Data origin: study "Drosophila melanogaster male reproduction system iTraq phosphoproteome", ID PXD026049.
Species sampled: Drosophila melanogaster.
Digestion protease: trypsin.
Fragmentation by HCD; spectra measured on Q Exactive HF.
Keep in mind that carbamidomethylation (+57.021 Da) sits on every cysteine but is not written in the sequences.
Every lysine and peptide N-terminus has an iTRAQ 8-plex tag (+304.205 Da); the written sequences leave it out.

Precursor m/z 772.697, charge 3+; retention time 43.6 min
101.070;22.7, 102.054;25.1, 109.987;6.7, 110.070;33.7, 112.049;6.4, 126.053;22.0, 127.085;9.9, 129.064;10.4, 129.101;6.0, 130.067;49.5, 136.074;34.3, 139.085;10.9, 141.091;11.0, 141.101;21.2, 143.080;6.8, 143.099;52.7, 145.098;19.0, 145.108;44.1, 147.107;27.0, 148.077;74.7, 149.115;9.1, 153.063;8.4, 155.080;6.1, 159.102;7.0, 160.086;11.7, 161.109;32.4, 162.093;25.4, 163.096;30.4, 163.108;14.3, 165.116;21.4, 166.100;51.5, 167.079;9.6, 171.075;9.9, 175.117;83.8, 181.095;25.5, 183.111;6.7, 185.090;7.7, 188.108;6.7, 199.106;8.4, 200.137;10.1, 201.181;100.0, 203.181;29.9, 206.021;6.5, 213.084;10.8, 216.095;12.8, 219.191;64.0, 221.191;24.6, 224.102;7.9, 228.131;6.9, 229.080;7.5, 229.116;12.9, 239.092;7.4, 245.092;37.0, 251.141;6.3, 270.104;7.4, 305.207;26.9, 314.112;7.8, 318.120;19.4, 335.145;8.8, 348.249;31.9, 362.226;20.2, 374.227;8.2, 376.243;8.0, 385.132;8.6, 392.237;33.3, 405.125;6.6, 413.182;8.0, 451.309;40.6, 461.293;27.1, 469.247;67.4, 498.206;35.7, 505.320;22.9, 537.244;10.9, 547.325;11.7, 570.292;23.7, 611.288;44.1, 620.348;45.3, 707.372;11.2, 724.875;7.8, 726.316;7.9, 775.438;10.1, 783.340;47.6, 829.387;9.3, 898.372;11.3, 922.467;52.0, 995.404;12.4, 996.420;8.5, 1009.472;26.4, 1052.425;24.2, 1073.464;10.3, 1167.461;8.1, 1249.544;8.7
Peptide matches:
  SLDSTNLNDGPDGDIYCR, 99%
Modifications: only the fixed ones; Chemical formula: C88[13C]7H150N27[15N]O37S; Share of listed intensity explained: 27%; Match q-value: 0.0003; Source protein: Muscle LIM protein Mlp84B (Mlp84B, Q24400); Taxon: Drosophila melanogaster; Observed mass: 2315.069 Da; Residues whose order the peaks leave open: T5-N6, L7-N8
Explained peaks:
136.074  immonium Y
175.117  y1
270.104  internal-DGP
305.207  whole tag
318.120  y2-NH3
335.145  y2
385.132  internal-DGPD
392.237  b1
498.206  y3
505.320  b2
611.288  y4
620.348  b3
707.372  b4
726.316  y5
783.340  y6
898.372  y7
922.467  b6
995.404  y8
1052.425  y9
1167.461  y10